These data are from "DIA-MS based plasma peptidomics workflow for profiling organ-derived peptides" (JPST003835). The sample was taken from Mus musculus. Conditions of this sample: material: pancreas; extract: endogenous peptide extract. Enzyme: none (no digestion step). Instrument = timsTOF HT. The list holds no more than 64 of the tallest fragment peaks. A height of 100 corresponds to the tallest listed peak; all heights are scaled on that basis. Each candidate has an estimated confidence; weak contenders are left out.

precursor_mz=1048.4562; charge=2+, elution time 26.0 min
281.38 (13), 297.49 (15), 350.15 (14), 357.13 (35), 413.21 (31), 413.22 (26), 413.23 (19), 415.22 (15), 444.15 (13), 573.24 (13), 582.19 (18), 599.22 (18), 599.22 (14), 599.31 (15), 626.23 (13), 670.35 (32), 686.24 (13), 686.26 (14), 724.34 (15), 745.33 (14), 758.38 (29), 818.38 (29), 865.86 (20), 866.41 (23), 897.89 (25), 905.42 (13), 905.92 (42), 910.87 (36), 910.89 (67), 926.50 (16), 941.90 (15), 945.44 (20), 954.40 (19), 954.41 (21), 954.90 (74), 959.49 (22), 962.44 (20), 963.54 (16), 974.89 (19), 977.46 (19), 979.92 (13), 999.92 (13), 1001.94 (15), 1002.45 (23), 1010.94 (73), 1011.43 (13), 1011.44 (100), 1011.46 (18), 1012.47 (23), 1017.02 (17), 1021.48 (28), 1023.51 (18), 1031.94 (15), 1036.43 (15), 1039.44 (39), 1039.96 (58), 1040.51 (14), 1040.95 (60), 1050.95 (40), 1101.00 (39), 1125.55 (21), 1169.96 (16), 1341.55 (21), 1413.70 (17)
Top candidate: (ac)-MNSSHSFNQTYSASVHSLG
Match probability: 99%
Also possible: n/a
Modifications: acetylation on the N-terminus; Formula: C88H130N26O32S; Precursor error: -4.1 ppm; Share of listed intensity explained: 37%; Backbone bonds with an ion: 9 of 18; Protein's organism: Mus musculus; Precursor neutral mass: 2094.898 Da
Annotation:
281.38 13 n/a
297.49 15 n/a
350.15 14 n/a
357.13 35 b3-H2O
413.21 31 y4
413.22 26 n/a
413.23 19 n/a
415.22 15 n/a
444.15 13 b4-H2O
573.24 13 n/a
582.19 18 b5-NH3
599.22 18 n/a
599.22 14 b5
599.31 15 y6
626.23 13 n/a
670.35 32 y7
686.24 13 n/a
686.26 14 b6
724.34 15 n/a
745.33 14 n/a
758.38 29 n/a
818.38 29 n/a
865.86 20 n/a
866.41 23 n/a
897.89 25 n/a
905.42 13 n/a
905.92 42 n/a
910.87 36 n/a
910.89 67 b16++
926.50 16 n/a
941.90 15 n/a
945.44 20 n/a
954.40 19 n/a
954.41 21 b17++
954.90 74 n/a
959.49 22 n/a
962.44 20 n/a
963.54 16 n/a
974.89 19 n/a
977.46 19 n/a
979.92 13 n/a
999.92 13 n/a
1001.94 15 b18-H2O++
1002.45 23 b18-NH3++
1010.94 73 b18++
1011.43 13 n/a
1011.44 100 b18++ M+1
1011.46 18 n/a
1012.47 23 n/a
1017.02 17 n/a
1021.48 28 y10
1023.51 18 n/a
1031.94 15 n/a
1036.43 15 n/a
1039.44 39 precursor-H2O++
1039.96 58 precursor-NH3++
1040.51 14 n/a
1040.95 60 n/a
1050.95 40 n/a
1101.00 39 n/a
1125.55 21 n/a
1169.96 16 n/a
1341.55 21 n/a
1413.70 17 n/a